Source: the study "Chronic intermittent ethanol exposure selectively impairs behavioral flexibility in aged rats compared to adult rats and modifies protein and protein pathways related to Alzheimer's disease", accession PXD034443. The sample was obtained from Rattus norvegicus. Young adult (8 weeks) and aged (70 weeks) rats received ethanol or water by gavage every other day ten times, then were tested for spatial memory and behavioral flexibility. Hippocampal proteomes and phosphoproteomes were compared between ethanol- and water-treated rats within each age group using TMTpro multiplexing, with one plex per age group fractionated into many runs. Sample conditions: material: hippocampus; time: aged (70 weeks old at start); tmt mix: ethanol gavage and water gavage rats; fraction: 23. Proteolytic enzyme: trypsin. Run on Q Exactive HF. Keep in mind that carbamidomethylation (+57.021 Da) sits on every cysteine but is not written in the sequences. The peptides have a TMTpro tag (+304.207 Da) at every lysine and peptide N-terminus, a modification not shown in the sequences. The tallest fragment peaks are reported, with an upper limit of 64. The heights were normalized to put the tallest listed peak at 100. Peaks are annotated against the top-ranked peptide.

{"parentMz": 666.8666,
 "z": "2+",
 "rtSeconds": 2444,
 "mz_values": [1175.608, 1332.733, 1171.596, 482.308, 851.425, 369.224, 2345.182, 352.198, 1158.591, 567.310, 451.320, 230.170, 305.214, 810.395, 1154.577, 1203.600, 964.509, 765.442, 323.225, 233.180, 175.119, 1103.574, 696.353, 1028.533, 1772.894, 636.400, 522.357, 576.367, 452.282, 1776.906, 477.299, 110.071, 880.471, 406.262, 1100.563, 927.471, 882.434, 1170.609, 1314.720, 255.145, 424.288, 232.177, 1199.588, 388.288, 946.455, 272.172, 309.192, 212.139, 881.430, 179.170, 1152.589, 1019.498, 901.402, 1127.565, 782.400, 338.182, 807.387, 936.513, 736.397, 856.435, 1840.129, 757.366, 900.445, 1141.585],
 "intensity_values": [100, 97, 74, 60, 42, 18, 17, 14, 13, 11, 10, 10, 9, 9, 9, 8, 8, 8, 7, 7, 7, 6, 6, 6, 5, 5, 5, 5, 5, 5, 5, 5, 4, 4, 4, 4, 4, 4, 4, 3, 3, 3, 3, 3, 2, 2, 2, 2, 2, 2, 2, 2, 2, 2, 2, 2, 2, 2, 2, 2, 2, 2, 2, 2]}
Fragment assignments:
175.119,y1 +R
272.172,y2 +P
369.224,y3 +P
482.308,y4 +I
757.366,y6 +CD
856.435,y7 +V
927.471,y8 +A
406.262,b1 +T
477.299,b2 +A
576.367,b3 +V
736.397,b4 +C
851.425,b5 +D
964.509,b6 +I
255.145,y2-NH3
352.198,y3-NH3
936.513,a6
1332.733,prec
305.214,intact tag
Call: TAVCDIPPR (near certain, 99%)
Modified residues: only the fixed ones; Precursor mass error: -0.4 ppm; Matched intensity: 42%; Cleavages seen: 8 of 8; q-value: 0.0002; Precursor neutral mass: 1331.719 Da; Order not fixed by the main ion series: none